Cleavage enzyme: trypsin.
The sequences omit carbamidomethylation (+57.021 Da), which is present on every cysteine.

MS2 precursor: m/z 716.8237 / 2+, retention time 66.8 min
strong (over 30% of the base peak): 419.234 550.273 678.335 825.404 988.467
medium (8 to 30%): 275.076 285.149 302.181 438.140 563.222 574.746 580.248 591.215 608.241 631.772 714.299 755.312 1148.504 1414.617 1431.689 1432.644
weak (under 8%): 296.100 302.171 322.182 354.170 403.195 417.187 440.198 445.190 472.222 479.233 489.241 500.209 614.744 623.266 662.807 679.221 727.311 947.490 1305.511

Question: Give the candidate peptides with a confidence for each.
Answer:
1) GLNCYFQMPFR	99%

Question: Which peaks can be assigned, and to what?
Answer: 275.076 int(NC), 285.149 b3+, 322.182 y2+, 417.187 a4+, 419.234 y3+, 438.140 int(NCY), 445.190 b4+, 550.273 y4+, 574.746 y8++, 580.248 a5+, 591.215 b5-NH3+, 608.241 b5+, 623.266 y9-NH3++, 631.772 y9++, 678.335 y5+, 755.312 b6+, 825.404 y6+, 988.467 y7+, 1148.504 y8+, 1432.644 precursor+

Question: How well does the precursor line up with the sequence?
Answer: The calculated value is m/z 716.8287, and the resulting error is -6.9 ppm.

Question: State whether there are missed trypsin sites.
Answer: None were missed.

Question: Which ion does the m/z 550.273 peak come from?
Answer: That's y4+ at m/z 550.273, in other words the last 4 residues (MPFR), charge 1+.

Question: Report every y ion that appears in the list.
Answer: y2, y3, y4, y5, y6, y7, y8 and y9.